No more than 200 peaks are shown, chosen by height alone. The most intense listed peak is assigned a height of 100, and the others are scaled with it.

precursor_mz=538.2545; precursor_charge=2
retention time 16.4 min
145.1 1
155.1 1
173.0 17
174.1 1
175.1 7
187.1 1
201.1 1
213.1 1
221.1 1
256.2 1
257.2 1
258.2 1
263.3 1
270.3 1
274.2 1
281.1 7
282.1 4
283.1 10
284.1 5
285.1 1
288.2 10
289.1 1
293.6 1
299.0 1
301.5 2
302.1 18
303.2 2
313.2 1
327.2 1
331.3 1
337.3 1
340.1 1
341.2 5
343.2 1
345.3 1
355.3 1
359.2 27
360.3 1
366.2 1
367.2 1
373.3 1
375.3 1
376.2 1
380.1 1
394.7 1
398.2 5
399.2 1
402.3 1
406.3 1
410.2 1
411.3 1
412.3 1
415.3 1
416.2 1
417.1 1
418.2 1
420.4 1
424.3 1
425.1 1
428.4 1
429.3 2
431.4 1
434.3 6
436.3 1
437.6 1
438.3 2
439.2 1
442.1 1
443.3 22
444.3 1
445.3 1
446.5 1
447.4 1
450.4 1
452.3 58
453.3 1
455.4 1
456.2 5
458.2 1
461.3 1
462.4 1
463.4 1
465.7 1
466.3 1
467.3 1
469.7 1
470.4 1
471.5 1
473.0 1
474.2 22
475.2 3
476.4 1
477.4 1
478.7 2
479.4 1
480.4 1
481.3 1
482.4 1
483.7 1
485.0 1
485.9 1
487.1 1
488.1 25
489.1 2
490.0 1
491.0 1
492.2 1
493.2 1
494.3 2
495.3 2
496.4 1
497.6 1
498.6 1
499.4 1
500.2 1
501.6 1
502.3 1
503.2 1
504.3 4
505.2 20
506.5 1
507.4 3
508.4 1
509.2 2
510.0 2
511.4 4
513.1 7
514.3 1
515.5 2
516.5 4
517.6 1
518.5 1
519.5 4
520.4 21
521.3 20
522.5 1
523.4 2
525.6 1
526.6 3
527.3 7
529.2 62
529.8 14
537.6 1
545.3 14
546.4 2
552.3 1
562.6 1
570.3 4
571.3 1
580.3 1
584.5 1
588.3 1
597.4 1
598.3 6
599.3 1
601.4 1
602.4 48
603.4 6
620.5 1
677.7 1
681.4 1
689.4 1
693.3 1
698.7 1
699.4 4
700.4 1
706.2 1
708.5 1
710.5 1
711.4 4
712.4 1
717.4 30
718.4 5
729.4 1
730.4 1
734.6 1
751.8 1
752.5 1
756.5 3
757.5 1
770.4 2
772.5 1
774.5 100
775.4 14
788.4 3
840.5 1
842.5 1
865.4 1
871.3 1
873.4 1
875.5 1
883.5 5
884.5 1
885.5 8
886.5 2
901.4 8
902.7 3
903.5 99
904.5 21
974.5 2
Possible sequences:
1. TAEGDGGEALR (0.99)
Modifications: none | Theoretical neutral mass: 1074.4942 Da | Error: +0.3 ppm | Cleavages seen: 8 of 10 | Protein match: DNA repair and recombination protein RadB (radB, A0A6C0UUY7) | Protein positions: 128-138 | Protein's organism: Haloferax volcanii
Annotated peaks:
774.5 → y8
903.5 → y9
529.2 → precursor-H2O^2
452.3 → y9^2
602.4 → y6
717.4 → y7
359.2 → y3 or b4
488.1 → y10^2
474.2 → b5
443.3 → y9-H2O^2
904.5 → y9 M+1
302.1 → b3
173.0 → b2
545.3 → y5
775.4 → y8 M+1
288.2 → y2
885.5 → y9-H2O
901.4 → b10
527.3 → y5-H2O
175.1 → y1
603.4 → y6 M+1
456.2 → b5-H2O
718.4 → y7 M+1
883.5 → b10-H2O
570.3 → b7-H2O
788.4 → b9
475.2 → b5 M+1
886.5 → y9-H2O M+1
546.4 → y5 M+1
884.5 → b10-H2O M+1
571.3 → b7-H2O M+1

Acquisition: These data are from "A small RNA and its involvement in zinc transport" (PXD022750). The sample derives from Haloferax volcanii. Conditions of this sample: strain: H66; genotype: wild type; material: cells; extract: cytosolic fraction; medium: Hv-Ca medium with uracil; time: exponential phase (OD650 0.6-0.74). The protein sample was treated with trypsin for digestion. Measured on LTQ Orbitrap Velos (CID). Fragments were measured at unit resolution, so match them within 0.5 m/z.